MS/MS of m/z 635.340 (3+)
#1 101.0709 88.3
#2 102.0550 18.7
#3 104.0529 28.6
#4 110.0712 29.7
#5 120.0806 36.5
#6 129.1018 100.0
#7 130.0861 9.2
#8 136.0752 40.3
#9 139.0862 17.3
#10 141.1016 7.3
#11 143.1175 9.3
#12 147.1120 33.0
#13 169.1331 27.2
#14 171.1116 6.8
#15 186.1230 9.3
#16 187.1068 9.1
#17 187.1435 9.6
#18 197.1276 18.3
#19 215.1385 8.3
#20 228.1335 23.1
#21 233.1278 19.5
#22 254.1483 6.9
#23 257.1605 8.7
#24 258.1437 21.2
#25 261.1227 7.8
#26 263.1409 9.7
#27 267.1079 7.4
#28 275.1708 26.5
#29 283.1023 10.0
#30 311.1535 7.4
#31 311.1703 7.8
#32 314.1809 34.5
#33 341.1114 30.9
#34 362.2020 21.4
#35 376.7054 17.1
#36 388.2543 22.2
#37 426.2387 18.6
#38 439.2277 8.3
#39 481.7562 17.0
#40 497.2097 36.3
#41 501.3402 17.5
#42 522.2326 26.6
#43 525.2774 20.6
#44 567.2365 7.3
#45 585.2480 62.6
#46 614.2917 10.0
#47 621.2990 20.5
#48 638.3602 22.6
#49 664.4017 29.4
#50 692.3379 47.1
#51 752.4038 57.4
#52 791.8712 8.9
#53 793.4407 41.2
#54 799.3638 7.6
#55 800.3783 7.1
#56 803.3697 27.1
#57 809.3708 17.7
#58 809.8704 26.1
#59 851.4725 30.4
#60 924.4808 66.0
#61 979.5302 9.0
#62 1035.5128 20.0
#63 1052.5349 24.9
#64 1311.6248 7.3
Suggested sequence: KGQPNLNVQMEYLLQK as its M+1 isotope
Estimated confidence: very likely
Modified residues: none
Calculated mass: 1902.0033 Da
Bonds covered: 13 of 15
Protein match: Thyroid transcription factor 1-associated protein 26 (CCDC59, Q9P031)
Residues: 221-236
Organism: Homo sapiens
Observed mass: 1902.998 Da (M+1 peak)
Stretches of unproven order: K1-G2, P4-N5
Peaks accounted for: 147.1120 = y(1), 275.1708 = y(2), 388.2543 = y(3), 501.3402 = y(4), 664.4017 = y(5), 793.4407 = y(6), 924.4808 = y(7), 1052.5349 = y(8), 186.1230 = b(2), 314.1809 = b(3), 525.2774 = b(5), 263.1409 = b(5)^2+, 638.3602 = b(6), 752.4038 = b(7), 376.7054 = b(7)^2+, 851.4725 = b(8), 426.2387 = b(8)^2+, 979.5302 = b(9), 129.1018 = y(1)-H2O, 130.0861 = y(1)-NH3, 257.1605 = y(2)-H2O, 258.1437 = y(2)-NH3, 1035.5128 = y(8)-NH3, 311.1703 = b(6)-NH3^2+, 481.7562 = b(9)-NH3^2+, 228.1335 = int(NL), 439.2277 = int(PNLN), 101.0709 = imm. Q, 102.0550 = imm. E, 104.0529 = imm. M, 136.0752 = imm. Y

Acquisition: The sample material stems from Homo sapiens. Experimental condition: strain: K562; material: nuclei; treatment: UV crosslinking; dose: 0.4 J/cm2 UVC; extract: serial poly(A) RNA interactome capture; method: nanoLC-MS/MS Q Exactive Plus, data-dependent; fraction: strong anion exchange pH 8. Proteolysis: trypsin. The fragmentation method was HCD.